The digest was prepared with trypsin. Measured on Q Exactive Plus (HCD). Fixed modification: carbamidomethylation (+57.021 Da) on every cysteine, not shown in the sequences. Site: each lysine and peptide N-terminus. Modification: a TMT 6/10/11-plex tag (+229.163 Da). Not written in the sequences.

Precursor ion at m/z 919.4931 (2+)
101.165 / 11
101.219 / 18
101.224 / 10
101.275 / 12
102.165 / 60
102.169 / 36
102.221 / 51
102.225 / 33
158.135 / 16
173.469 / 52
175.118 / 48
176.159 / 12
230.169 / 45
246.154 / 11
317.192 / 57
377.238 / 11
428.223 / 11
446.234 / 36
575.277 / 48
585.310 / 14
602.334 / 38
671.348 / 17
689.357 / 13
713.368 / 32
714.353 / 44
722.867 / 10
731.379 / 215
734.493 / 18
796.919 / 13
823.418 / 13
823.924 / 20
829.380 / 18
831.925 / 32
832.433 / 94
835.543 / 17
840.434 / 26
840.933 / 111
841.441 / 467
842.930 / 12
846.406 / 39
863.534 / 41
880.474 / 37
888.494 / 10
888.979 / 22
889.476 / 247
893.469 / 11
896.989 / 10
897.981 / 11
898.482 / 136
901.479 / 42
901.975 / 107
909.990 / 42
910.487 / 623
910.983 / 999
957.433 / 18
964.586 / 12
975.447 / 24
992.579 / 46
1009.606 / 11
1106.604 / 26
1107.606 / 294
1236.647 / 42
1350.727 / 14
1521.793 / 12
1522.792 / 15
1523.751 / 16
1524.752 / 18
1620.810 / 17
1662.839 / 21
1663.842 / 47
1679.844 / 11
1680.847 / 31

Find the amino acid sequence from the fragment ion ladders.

Precursor m/z = 919.4931, charge = 2+, neutral mass = 1836.972 Da.

The y ladder begins at 19.018 (water plus a proton) and is read from the C-terminus:
y1 175.118: +156.100 = R
y2 246.154: +71.036 = A
y3 317.192: +71.038 = A
y4 446.234: +129.042 = E
y5 602.334: +156.100 = R
y6 731.379: +129.045 = E
y7 846.406: +115.027 = D
y8 975.447: +129.041 = E
Spacing between the final y ion and MH+: 862.53 = a stretch that the mass alone does not identify

b ladder, read from the N-terminal end, beginning with a proton (1.007):
b1 377.238: +376.231 = F with the terminal +229.16
b2 734.493: +357.255 = K(+229.16)
b3 863.534: +129.041 = E
b4 992.579: +129.045 = E
b5 1107.606: +115.027 = D
b6 1236.647: +129.041 = E
b8 1521.793: +285.146 = a gap, perhaps E + R, or V + W
From the last b ion up to MH+ less water: 298.18 = a stretch that the mass alone does not identify

The peptide FKEEDEREAAR is the match, with a theoretical mass of 1836.974 Da.

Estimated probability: 0.99
Matched peaks: 175.118 [y1] | 230.169 [intact tag] | 246.154 [y2] | 317.192 [y3] | 377.238 [b1] | 428.223 [y4-H2O] | 446.234 [y4] | 585.310 [y5-NH3] | 602.334 [y5] | 713.368 [y6-H2O] | 714.353 [y6-NH3] | 722.867 [y10-NH3²⁺] | 731.379 [y6] | 734.493 [b2] | 796.919 [b9²⁺] | 823.924 [b10-NH3²⁺] | 829.380 [y7-NH3] | 832.433 [b10²⁺] | 835.543 [a3] | 846.406 [y7] | 863.534 [b3] | 910.487 [precursor-H2O²⁺] | 910.983 [precursor-NH3²⁺] | 957.433 [y8-H2O] | 964.586 [a4] | 975.447 [y8] | 992.579 [b4] | 1107.606 [b5] | 1236.647 [b6] | 1521.793 [b8] | 1522.792 [b8 isotope]